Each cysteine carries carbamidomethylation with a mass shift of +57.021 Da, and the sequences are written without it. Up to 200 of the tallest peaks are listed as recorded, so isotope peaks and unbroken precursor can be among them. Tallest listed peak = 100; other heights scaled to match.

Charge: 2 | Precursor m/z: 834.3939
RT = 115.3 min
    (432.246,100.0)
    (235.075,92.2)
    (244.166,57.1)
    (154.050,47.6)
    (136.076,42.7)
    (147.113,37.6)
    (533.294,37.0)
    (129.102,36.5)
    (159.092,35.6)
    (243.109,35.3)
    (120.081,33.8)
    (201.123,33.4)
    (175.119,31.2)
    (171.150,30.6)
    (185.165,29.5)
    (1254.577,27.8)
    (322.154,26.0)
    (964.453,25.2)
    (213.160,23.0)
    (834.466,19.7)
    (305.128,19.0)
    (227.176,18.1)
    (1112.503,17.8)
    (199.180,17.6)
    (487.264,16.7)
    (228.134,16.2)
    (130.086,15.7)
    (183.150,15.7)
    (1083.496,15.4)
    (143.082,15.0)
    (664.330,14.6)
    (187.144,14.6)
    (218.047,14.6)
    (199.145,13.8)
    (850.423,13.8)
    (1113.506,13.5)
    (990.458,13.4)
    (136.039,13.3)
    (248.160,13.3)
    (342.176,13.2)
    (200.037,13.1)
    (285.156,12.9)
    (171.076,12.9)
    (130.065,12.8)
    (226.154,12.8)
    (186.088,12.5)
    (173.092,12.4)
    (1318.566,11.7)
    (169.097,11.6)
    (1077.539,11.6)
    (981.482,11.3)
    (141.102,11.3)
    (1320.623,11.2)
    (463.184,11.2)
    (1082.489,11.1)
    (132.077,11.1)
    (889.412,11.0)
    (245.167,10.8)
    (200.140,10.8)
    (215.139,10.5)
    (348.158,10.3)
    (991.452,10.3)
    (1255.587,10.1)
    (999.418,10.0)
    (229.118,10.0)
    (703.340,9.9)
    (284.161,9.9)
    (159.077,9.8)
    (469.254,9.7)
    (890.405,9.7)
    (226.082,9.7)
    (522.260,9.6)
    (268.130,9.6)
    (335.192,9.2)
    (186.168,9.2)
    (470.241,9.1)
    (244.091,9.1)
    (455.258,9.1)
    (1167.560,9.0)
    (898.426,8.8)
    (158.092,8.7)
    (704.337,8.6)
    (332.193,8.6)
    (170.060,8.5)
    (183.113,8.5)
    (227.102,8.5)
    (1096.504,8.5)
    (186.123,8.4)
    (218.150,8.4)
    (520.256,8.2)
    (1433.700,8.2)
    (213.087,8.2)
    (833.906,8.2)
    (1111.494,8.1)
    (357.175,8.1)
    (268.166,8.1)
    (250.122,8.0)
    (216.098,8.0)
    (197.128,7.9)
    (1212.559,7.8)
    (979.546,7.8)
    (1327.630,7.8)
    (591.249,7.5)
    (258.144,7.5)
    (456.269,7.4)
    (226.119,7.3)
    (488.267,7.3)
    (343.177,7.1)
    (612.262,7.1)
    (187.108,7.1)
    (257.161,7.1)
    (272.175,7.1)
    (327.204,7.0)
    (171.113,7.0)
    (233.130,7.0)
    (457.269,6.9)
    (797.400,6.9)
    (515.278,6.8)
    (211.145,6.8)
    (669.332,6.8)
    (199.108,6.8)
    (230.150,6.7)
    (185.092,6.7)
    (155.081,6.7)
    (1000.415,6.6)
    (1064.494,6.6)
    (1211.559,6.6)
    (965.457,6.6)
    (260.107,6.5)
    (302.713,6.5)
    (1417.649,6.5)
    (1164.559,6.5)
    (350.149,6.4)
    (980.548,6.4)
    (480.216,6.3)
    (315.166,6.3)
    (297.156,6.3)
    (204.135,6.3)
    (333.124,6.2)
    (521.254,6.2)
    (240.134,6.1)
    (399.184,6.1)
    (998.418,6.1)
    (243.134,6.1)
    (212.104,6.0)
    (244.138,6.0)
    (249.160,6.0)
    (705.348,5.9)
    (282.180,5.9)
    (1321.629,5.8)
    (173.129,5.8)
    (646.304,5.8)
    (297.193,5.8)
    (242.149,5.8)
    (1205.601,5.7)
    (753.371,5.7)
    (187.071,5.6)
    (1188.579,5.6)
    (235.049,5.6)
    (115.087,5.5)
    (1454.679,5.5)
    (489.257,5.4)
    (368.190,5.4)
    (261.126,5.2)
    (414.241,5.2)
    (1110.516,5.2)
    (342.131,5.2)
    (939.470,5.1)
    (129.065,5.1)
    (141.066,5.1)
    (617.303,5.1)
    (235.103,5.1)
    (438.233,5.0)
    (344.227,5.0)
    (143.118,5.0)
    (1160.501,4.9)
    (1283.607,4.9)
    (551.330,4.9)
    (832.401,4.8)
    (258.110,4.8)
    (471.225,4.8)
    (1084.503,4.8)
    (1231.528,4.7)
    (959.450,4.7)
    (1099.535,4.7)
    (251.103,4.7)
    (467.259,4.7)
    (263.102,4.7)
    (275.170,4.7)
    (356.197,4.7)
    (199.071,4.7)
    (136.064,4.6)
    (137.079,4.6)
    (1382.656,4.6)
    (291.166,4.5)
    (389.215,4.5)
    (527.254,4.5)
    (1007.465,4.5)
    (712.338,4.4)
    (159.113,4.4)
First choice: SM[Oxidation]IDQLNWMTPSTK
Estimated probability: 99%
PTMs: oxidation on M2
Error: +2.3 ppm
Matched intensity: 25%
Cleavages seen: 12 of 13
Protein match: Peptidase_M13_N domain-containing protein (nep-17, O45569)
Protein positions: 528-541
Residues the ladder does not order: S1-M2
Assignments: y4 432.246, b2 235.075, y1 147.113, y5 533.294, y1-H2O 129.102, immonium W 159.092, y8 964.453, y1-NH3 130.086, y6 664.330, y7 850.423, y2 248.160, b2-CH4SO 171.076, y9 1077.539, y11 1320.623, b4 463.184, b3 348.158, b3-CH4SO 284.161, y3 335.192, y12 1433.700, int IDQ 357.175, b5 591.249, y5-H2O 515.278, y2-H2O 230.150, y8 isotope 965.457, b4-CH4SO 399.184, y11 isotope 1321.629, y10 1205.601, y10-NH3 1188.579, y4-H2O 414.241, y7-H2O 832.401
Probably mixed in: WYSADM[Oxidation]TQAEFFR [z=2] - y1 175.119, b2 350.149, y3 469.254, y5 669.332, y9 1160.501, y11 1318.566

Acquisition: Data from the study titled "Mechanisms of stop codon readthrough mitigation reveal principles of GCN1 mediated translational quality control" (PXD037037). Species listed for the study: Caenorhabditis elegans and Homo sapiens. The proteins underwent trypsin digestion. Spectra from Q Exactive HF, fragmentation method HCD.